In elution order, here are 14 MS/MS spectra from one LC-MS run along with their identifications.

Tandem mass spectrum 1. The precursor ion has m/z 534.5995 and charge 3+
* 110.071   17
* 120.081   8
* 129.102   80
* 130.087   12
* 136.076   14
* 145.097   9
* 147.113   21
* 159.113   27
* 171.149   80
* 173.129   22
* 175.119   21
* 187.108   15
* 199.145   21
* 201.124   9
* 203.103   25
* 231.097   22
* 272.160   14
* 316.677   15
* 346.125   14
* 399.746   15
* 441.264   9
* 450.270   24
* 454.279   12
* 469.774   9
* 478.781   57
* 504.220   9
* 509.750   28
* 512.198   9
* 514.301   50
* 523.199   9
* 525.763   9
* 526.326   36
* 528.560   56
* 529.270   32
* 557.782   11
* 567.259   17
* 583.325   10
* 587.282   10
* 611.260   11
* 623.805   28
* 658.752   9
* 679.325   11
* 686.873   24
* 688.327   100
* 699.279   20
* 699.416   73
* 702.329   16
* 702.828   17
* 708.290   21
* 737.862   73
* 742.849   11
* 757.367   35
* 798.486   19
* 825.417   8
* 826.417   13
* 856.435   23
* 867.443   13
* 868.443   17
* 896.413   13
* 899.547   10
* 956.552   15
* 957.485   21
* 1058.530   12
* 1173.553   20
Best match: VVTEDTTVC[+71.0371]EHAVK 90%
Peak identities:
129.10: y1-H2O
171.15: a2
757.37: y6
159.11: y3++
856.44: y7
957.49: y8
199.15: b2
147.11: y1
1173.55: y10
110.07: imm(H)
702.83: y12++ isotope
702.33: y12++
346.13: int(TED)
454.28: y4
1058.53: y9
130.09: y1-NH3
742.85: y13-H2O++
583.33: y5
587.28: y10++
Probably mixed in: IGTVGKPLER (2+), giving y1 175.12, b3 272.16, y4 514.30, y6 699.42, y7 798.49, y9 956.55

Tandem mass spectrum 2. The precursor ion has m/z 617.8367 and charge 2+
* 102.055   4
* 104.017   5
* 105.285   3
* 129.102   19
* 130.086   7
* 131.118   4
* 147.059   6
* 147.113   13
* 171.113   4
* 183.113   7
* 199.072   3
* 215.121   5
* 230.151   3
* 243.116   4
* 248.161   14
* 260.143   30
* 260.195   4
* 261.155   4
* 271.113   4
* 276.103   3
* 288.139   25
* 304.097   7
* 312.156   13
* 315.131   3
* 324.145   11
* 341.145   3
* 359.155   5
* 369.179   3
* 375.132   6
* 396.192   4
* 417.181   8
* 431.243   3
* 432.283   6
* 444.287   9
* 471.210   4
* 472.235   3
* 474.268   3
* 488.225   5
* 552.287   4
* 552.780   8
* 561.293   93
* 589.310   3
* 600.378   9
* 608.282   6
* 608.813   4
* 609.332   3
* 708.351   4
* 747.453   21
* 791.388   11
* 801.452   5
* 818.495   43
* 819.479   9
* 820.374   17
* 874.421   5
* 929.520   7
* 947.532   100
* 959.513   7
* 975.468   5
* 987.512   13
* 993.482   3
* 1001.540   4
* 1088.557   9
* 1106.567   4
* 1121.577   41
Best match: IC[+71.0371]EAFRPVTK 90%
Peak identities:
947.53: y8
561.29: y9++
818.50: y7
1121.58: y9
260.14: a2
288.14: b2
747.45: y6
129.10: y1-H2O
248.16: y2
147.11: y1
987.51: b8
791.39: b6
444.29: y4
1088.56: b9
600.38: y5
417.18: b3
552.78: y9-NH3++
304.10: int(C[+71.0371]E)
959.51: a8
929.52: y8-H2O
130.09: y1-NH3
375.13: int(C[+71.0371]EA)
102.06: imm(E)
552.29: y9-H2O++
276.10: int(C[+71.0371]E-CO)
230.15: y2-H2O
474.27: y8++

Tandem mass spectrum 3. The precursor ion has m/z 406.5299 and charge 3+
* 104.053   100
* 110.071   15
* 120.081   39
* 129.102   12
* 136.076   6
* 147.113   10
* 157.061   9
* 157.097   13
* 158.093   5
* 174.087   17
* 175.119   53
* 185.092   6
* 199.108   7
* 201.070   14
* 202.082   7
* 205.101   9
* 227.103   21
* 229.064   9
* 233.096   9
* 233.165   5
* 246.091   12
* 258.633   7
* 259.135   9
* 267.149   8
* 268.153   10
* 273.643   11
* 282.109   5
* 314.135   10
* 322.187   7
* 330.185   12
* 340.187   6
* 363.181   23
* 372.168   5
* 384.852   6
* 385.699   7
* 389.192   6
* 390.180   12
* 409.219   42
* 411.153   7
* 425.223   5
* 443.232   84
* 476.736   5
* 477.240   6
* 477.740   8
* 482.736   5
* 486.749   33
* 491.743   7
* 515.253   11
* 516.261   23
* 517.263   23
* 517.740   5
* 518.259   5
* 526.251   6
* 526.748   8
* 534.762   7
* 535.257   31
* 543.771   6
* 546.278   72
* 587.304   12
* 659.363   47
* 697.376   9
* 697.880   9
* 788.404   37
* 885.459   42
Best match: MNSPELHSFR 99%
Peak identities:
104.05: imm(M)
443.23: y7++
546.28: y4
175.12: y1
659.36: y5
409.22: y3
885.46: y7
120.08: imm(F)
788.40: y6
486.75: y8++
535.26: y9-NH3++
227.10: int(PE)
174.09: int(NS-CO)
110.07: imm(H)
157.10: int(SP-CO)
246.09: b2
330.19: y5++
273.64: y4++
314.14: int(SPE)
229.06: b2-NH3
477.74: y8-H2O++
202.08: int(NS)
534.76: y9-H2O++
199.11: int(PE-CO)
385.70: y6-H2O++
322.19: y2
185.09: int(SP)
340.19: int(PEL)
543.77: y9++
372.17: int(HSF)
158.09: y1-NH3

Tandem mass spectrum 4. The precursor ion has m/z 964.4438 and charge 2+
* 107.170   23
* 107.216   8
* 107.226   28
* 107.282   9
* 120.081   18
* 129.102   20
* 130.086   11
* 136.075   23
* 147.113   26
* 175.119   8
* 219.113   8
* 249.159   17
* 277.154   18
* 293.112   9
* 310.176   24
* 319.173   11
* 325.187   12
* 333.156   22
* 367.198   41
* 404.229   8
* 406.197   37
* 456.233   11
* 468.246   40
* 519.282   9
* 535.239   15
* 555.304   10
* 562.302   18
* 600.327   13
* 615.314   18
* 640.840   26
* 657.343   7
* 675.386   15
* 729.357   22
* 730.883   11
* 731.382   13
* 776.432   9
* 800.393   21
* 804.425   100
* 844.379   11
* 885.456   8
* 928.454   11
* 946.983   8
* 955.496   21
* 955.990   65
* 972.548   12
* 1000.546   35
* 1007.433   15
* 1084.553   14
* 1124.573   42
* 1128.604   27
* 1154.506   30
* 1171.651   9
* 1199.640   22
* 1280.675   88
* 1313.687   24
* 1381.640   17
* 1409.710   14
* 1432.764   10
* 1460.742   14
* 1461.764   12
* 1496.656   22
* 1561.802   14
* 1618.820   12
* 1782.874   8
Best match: FANVDGGIFYC[+71.0371]DVHGSR 90%
Peak identities:
1154.51: y9
136.08: imm(Y)
333.16: b3
1496.66: y13
120.08: imm(F)
1381.64: y12
1007.43: y8
456.23: y4
844.38: y7
319.17: y3
555.30: y5
219.11: b2
175.12: y1
Probably mixed in: RIYELEPVQANFTGYK (2+), giving y1 147.11, y2 310.18, y3 367.20, y4 468.25, b4 562.30, y5 615.31, b5 675.39, y6 729.36, y7 800.39, b6 804.43, y8 928.45, b8 1000.55, y10 1124.57, b9 1128.60, b10 1199.64, b11 1313.69, b13 1561.80, b14 1618.82

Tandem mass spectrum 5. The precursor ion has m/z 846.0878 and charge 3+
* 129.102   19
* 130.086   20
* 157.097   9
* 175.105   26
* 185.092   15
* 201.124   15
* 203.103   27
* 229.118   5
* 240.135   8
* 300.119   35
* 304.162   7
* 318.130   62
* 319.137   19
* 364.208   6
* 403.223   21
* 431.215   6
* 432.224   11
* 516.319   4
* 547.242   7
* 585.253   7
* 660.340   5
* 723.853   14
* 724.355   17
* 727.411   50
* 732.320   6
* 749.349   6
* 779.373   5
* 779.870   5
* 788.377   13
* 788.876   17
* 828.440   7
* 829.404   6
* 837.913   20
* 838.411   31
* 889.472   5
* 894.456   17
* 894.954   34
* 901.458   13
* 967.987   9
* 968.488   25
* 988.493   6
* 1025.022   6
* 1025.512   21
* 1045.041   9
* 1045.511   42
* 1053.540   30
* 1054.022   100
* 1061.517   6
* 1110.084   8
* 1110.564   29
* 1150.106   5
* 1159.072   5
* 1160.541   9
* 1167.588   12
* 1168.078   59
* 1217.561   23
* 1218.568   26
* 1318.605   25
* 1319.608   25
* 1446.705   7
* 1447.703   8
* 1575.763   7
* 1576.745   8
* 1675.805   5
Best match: TTDIGNFIVEKTGDGSC[+71.0371]PNLVER 90%
Peak identities:
318.13: b3
727.41: y6
1045.51: y9
300.12: b3-H2O
894.95: y16++ isotope
838.41: y15++ isotope
203.10: b2
1218.57: y11 isotope
175.11: a2
1319.61: y12 isotope
1318.61: y12
1217.56: y11
837.91: y15++
894.46: y16++
724.36: y13++ isotope
788.88: y14++ isotope
201.12: int(DI-CO)
185.09: b2-H2O
723.85: y13++
901.46: y7
788.38: y14++
1167.59: y21++
432.22: int(IGNF)
1160.54: y10
967.99: y17++
1447.70: y13 isotope
585.25: b6-NH3
1575.76: y14
1446.71: y13
304.16: y2
829.40: y15-NH3++
431.22: b4
749.35: b7
988.49: y8
364.21: y6++
732.32: b7-NH3
1159.07: y21-NH3++
229.12: int(DI)
779.87: y14-NH3++
779.37: y14-H2O++
660.34: b12++
516.32: y4

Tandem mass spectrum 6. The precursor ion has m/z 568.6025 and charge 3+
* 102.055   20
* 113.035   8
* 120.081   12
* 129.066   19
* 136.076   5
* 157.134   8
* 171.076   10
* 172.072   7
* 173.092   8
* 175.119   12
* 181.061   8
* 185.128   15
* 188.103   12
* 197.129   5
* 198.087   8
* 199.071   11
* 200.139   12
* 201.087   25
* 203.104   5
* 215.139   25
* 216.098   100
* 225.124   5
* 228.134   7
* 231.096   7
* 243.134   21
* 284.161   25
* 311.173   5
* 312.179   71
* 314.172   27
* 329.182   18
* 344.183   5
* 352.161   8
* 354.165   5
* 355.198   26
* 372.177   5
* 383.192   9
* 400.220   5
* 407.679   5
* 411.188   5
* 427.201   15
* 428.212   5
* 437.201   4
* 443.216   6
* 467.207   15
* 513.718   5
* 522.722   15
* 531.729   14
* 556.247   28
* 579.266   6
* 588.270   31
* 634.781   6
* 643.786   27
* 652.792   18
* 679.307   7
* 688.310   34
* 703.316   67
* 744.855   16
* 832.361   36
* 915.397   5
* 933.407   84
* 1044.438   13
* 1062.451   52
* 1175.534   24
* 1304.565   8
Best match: TNLAELETEFEDHR 99%
Peak identities:
216.10: b2
933.41: y7
312.18: y2
703.32: y5
1062.45: y8
832.36: y6
688.31: y11++
588.27: y9++
556.25: y4
314.17: int(LAE)
643.79: y10-H2O++
201.09: int(AE)
215.14: int(EL-CO)
1175.53: y9
243.13: int(EL)
102.06: imm(E)
329.18: b3
652.79: y10++
744.86: y12++
522.72: y8-H2O++
467.21: y7++
427.20: y3
185.13: int(LA)
531.73: y8++
1044.44: y8-H2O
175.12: y1
188.10: a2
120.08: imm(F)
200.14: int(NL-CO)
199.07: b2-NH3
383.19: b4-NH3
352.16: y5++
198.09: b2-H2O
173.09: int(AE-CO)
157.13: int(LA-CO)
1304.57: y10
228.13: int(NL)
231.10: int(ET)
679.31: y11-H2O++
579.27: y9-H2O++
443.22: int(AELE)
311.17: b3-H2O
372.18: int(ELE)
428.21: int(NLAE)
400.22: b4
225.12: int(EL-H2O)
344.18: int(LET)
203.10: int(ET-CO)
915.40: y7-H2O
407.68: y6-H2O++
354.17: int(ELE-H2O)

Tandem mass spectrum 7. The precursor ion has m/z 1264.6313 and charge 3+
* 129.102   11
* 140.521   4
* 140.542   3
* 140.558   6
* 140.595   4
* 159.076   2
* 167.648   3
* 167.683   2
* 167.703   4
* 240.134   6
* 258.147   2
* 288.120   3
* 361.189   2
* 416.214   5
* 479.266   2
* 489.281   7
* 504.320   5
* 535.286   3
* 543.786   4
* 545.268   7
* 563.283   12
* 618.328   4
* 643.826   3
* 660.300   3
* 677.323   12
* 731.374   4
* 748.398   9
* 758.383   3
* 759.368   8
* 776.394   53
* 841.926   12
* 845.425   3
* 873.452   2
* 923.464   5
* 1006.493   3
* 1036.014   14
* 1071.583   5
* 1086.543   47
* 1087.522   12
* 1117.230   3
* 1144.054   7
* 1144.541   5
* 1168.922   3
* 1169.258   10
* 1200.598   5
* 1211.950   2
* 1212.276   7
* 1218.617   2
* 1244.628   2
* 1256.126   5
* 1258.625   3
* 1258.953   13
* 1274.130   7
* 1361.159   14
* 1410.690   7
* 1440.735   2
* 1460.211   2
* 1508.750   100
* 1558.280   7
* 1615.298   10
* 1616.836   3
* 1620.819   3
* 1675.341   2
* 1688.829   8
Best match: SAEKFNVPVVC[+71.0371]FIDTPGAYPGIEAEERGQGEAIAR 90%
Peak identities:
1508.75: y28++
776.39: b7
1036.01: y20++
1361.16: y25++
1258.95: parent-NH3+++
841.93: y16++
563.28: b5
677.32: b6
1169.26: y32+++ isotope
1615.30: y30++
748.40: a7
1688.83: y31++
759.37: b7-NH3
1410.69: y26++
1144.05: y22++
489.28: int(KFNV)
1274.13: y24++
1558.28: y29++
545.27: b5-H2O
240.13: int(EK-H2O)
1071.58: b10
1200.60: y23++
416.21: b4
923.46: y17++
543.79: y10++
1258.63: parent-H2O+++
758.38: b7-H2O
288.12: b3
643.83: y12++
1168.92: y32+++
660.30: b6-NH3
1620.82: b14
535.29: a5
258.15: int(EK)
1460.21: y27++
479.27: y9++
361.19: int(FNV)
159.08: b2
873.45: b8
1244.63: b23-H2O++

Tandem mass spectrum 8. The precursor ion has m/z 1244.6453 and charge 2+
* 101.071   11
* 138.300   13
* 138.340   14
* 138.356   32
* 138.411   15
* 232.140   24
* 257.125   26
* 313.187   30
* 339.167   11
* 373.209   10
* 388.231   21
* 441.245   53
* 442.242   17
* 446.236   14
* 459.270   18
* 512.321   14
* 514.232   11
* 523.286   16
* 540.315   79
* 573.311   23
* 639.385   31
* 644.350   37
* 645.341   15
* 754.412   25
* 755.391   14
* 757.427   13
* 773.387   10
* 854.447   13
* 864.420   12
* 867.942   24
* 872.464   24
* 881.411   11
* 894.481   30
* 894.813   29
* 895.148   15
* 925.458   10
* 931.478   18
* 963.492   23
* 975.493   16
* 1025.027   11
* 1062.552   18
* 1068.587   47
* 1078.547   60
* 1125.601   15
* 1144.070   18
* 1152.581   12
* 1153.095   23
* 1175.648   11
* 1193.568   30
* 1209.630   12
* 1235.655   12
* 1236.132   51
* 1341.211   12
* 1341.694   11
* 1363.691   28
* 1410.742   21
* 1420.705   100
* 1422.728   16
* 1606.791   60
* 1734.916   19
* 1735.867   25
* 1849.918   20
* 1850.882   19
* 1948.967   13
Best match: AIQQVVDKWGGLDFC[+71.0371]IANAGVGR 90%
Peak identities:
1420.71: y14
540.32: b5
1078.55: y10
1606.79: y15
441.25: b4
1236.13: parent-NH3++
1068.59: b9
644.35: y7
639.39: b6
1193.57: y11
313.19: b3
1363.69: y13
257.13: int(QQ)
754.41: b7
232.14: y2
867.94: y16++
573.31: y6
1410.74: b13
388.23: y4
1849.92: y17
459.27: y5
931.48: y9
1144.07: y21-NH3++
442.24: y5-NH3
523.29: b5-NH3
1125.60: b10
512.32: a5
1948.97: y18
757.43: y8
1235.66: parent-H2O++
1152.58: y21++
101.07: imm(Q)
925.46: y17++

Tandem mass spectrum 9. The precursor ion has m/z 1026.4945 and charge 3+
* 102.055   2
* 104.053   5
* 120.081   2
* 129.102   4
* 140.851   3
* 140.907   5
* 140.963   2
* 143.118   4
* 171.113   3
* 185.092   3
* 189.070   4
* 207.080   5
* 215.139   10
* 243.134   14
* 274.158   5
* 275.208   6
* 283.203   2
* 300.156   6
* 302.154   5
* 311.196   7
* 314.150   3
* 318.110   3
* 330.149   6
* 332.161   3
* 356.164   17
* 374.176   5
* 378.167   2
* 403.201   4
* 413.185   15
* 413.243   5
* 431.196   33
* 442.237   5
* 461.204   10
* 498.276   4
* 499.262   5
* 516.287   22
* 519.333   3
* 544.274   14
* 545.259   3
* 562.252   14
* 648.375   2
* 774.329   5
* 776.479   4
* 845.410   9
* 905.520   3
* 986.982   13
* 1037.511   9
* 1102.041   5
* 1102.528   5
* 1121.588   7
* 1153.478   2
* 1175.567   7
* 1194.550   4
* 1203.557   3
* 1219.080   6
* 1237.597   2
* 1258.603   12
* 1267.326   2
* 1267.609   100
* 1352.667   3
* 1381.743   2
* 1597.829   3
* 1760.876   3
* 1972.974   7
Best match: ELMGIPSFETPDYSELFSEEKEMIKK 99%
Peak identities:
1267.61: y21++
431.20: b4
516.29: a5
356.16: b3-H2O
413.19: b4-H2O
562.25: int(PSFET)
243.13: b2
544.27: b5
986.98: y16++
1258.60: y21-H2O++
215.14: a2
461.20: int(PSFE)
1037.51: y17++
1972.97: y16
1175.57: y19++
1121.59: y9
275.21: y2
1219.08: y20++
302.15: int(LMG)
104.05: imm(M)
374.18: b3
1102.04: y18++
189.07: int(MG)
143.12: int(GI-CO)
129.10: y1-H2O
776.48: y6
403.20: a4
332.16: int(PSF)
1760.88: y14
314.15: int(PSF-H2O)
1352.67: y23++
519.33: y4
185.09: int(PS)
1597.83: y13
905.52: y7
171.11: int(GI)
648.38: y5
102.06: a1
1381.74: y11
120.08: imm(F)
378.17: int(FET)

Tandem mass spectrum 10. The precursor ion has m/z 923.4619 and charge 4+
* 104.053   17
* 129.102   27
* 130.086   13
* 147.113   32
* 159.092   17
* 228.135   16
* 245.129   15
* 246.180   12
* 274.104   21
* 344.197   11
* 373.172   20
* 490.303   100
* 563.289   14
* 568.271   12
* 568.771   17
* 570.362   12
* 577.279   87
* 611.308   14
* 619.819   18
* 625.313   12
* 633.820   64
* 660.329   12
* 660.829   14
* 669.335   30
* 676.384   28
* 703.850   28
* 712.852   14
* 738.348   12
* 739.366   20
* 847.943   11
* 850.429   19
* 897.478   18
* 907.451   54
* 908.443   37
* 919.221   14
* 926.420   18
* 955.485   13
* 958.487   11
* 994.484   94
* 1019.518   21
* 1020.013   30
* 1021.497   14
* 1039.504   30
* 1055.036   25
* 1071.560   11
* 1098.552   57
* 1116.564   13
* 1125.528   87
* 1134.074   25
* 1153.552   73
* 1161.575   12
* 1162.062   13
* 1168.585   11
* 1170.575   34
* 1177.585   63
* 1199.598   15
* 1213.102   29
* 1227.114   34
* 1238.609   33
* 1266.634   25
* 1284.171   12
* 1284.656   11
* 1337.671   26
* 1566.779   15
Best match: SGEVVEHSTLNLASASAEDVKSQLLMSGC[+71.0371]WPFVK 90%
Peak identities:
490.30: y4
994.48: y8
577.28: b11++
1125.53: y9
1153.55: b11
633.82: b12++
1177.59: y21++
1098.55: y19++
907.45: y7
1170.58: b23++
1227.11: b24++
1238.61: y10
147.11: y1
669.34: b13++
1020.01: y17++ isotope
1039.50: b10
1213.10: y22++
676.38: y5
703.85: b14-H2O++
129.10: y1-H2O
1337.67: b13
1266.63: b12
1134.07: y20++
1055.04: y18++
1019.52: y17++
274.10: b3
739.37: b15-H2O++
373.17: b4
850.43: y6
926.42: b9
897.48: y15++
159.09: imm(W)
104.05: imm(M)
568.77: b11-NH3++
228.14: int(LN)
245.13: int(PF)
1566.78: y13
660.83: b13-NH3++
1021.50: b10-H2O
712.85: b14++
1162.06: b23-NH3++
130.09: y1-NH3
246.18: y2
625.31: b12-NH3++
568.27: b11-H2O++
738.35: b7
1161.58: b23-H2O++
660.33: b13-H2O++
1168.59: y21-H2O++
344.20: int(PFV)
847.94: y14++

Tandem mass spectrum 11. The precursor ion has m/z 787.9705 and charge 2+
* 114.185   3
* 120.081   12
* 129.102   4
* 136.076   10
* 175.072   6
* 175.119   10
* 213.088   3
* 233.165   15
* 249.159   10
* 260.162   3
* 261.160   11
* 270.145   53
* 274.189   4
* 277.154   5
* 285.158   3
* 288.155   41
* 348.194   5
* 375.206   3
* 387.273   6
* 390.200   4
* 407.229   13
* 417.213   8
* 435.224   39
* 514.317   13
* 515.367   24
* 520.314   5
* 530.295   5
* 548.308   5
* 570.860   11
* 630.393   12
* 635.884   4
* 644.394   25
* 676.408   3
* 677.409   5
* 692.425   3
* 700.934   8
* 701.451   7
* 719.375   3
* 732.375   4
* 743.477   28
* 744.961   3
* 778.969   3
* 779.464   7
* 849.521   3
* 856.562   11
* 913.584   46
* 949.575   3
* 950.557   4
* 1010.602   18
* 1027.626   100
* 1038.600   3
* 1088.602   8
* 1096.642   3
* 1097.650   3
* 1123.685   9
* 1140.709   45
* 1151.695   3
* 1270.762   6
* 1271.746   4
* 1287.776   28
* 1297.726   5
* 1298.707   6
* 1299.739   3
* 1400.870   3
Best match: SSIFINGILDKLVR 99%
Peak identities:
1027.63: y9
270.15: b3-H2O
913.58: y8
1140.71: y10
288.16: b3
435.22: b4
743.48: y6
1287.78: y11
644.39: y11++
515.37: y4
1010.60: y9-NH3
233.17: int(IF-CO)
407.23: a4
514.32: y9++
120.08: imm(F)
630.39: y5
570.86: y10++
856.56: y7
261.16: int(IF)
175.12: y1
1123.69: y10-NH3
417.21: b4-H2O
700.93: y12++
387.27: y3
1270.76: y11-NH3
175.07: b2
520.31: a5
548.31: b5
530.30: b5-H2O
348.19: int(SIF)
635.88: y11-NH3++
274.19: y2
778.97: parent-H2O++
1400.87: y12
260.16: a3
719.38: b7
285.16: int(ING)
375.21: int(FIN)
692.43: y12-NH3++

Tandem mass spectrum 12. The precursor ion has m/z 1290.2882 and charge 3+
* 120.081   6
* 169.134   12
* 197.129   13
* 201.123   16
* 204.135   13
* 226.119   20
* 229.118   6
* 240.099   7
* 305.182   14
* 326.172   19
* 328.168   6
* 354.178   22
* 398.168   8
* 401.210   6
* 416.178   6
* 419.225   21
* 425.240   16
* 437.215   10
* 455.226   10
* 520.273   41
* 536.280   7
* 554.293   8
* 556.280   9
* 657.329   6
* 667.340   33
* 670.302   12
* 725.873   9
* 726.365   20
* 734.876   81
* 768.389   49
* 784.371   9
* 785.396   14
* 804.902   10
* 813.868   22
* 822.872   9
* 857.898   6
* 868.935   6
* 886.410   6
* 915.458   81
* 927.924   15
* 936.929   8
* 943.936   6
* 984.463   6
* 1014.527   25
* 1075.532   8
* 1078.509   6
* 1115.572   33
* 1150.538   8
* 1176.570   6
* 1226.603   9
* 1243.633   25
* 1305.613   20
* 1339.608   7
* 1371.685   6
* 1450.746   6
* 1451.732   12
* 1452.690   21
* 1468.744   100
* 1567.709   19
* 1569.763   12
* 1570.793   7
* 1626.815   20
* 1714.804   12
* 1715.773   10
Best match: DLPVMTFDRTEFDFGTIEQGTPQQTVFTFTNTGK 99%
Peak identities:
1468.74: y13
915.46: y8
734.88: y13++
768.39: y7
520.27: y5
667.34: y6
1115.57: y10
1014.53: y9
1243.63: y11
354.18: int(PQQ)
1452.69: b12
419.23: y4
1305.61: b11
726.37: y13-NH3++
226.12: int(PQ)
1626.82: y15
326.17: b3
1567.71: b13
425.24: b4
201.12: a2
927.92: b16-H2O++
305.18: y3
785.40: y14++
204.14: y2
197.13: int(PV)
169.13: int(PV-CO)
455.23: int(TPQQ)
804.90: y15-H2O++
556.28: b5
725.87: y13-H2O++
1226.60: y11-NH3
554.29: int(PQQTV)
1150.54: b20++
1075.53: b9
936.93: b16++
120.08: imm(F)
868.94: y16-H2O++
1176.57: b10
416.18: int(EQGT)
1450.75: y13-H2O
229.12: b2
1371.69: y12
886.41: b15++
328.17: int(PVM)
984.46: b17-H2O++
657.33: b6
857.90: b14++

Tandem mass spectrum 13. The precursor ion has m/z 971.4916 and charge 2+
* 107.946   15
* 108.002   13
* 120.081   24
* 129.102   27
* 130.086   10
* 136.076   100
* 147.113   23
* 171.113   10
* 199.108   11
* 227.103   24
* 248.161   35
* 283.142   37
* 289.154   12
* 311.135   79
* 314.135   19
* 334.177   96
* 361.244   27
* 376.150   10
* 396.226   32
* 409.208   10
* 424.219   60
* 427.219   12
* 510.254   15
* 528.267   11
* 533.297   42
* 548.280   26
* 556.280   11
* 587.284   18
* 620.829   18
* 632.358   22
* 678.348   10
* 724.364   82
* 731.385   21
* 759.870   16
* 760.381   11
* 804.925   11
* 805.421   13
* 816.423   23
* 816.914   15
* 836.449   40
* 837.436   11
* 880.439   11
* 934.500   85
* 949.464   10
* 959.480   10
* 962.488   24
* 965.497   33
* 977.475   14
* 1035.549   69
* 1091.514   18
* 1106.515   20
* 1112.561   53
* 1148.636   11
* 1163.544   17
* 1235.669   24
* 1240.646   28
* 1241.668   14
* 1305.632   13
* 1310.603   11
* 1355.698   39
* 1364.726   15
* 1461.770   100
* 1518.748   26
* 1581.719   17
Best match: [-17.0265]-QAGALYDKFEGFVGDLTK 90%
Peak identities:
136.08: imm(Y)
311.14: b4
424.22: b5
1112.56: y10
533.30: y5
836.45: y8
1355.70: y12
283.14: a4
248.16: y2
965.50: y9
396.23: a5
1240.65: y11
129.10: y1-H2O
361.24: y3
548.28: y10-NH3++
1518.75: y13
962.49: parent-H2O++
120.08: imm(F)
147.11: y1
816.42: y14++
632.36: y6
1106.52: b10
587.28: b6
620.83: y11++
1163.54: b11
1581.72: b15
759.87: y13++
977.48: b9
1310.60: b12
880.44: y16++
678.35: y12++
130.09: y1-NH3
Probably mixed in: GLYFPESITPLPADFFK (2+), giving b2 171.11, b3 334.18, y4 556.28, y6 724.36, y8 934.50, y9 1035.55, y10 1148.64, y11 1235.67, y13 1461.77

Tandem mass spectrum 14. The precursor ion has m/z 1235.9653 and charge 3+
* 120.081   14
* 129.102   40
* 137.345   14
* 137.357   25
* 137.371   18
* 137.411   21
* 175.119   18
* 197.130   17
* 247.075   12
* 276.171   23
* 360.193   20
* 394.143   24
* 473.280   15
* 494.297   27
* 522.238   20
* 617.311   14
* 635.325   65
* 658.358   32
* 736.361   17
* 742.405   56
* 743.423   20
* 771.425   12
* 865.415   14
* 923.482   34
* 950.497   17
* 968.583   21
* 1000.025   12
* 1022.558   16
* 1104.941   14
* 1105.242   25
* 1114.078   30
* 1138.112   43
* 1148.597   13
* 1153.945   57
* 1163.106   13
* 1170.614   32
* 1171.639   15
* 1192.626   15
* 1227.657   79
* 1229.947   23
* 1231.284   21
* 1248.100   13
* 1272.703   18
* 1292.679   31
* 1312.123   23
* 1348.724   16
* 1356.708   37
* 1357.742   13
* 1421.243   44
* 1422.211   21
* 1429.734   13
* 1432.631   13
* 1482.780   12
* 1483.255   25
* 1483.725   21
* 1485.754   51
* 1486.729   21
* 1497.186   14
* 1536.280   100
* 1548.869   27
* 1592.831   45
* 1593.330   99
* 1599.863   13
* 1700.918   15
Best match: MDFKLTEEQLMIQQAARDFAQNELLPEVIER 99%
Peak identities:
1536.28: y26++
1593.33: y27++ isotope
635.33: b5
742.41: y6
1485.75: y25++
1592.83: y27++
1421.24: y24++
1356.71: y23++
1170.61: y20++
1292.68: y22++
1114.08: y19++
394.14: b3
1229.95: parent-H2O+++
276.17: int(FK)
968.58: y8
522.24: b4
175.12: y1
736.36: b6
950.50: y16++
617.31: b5-H2O
120.08: imm(F)
865.42: b7
1248.10: b21++
247.08: b2

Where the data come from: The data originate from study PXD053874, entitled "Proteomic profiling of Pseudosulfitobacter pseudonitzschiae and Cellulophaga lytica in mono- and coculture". The study's record names Cellulophaga lytica and Pseudosulfitobacter pseudonitzschiae. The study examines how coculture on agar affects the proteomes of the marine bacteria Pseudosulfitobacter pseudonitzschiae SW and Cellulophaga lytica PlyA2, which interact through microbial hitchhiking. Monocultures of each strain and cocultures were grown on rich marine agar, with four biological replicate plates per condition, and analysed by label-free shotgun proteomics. Recorded for this sample: material: cells from agar colonies; medium: RMAR agar (1.2% agar). Digestion of the proteins employed trypsin. Which instrument and fragmentation? Orbitrap Exploris 480 and HCD.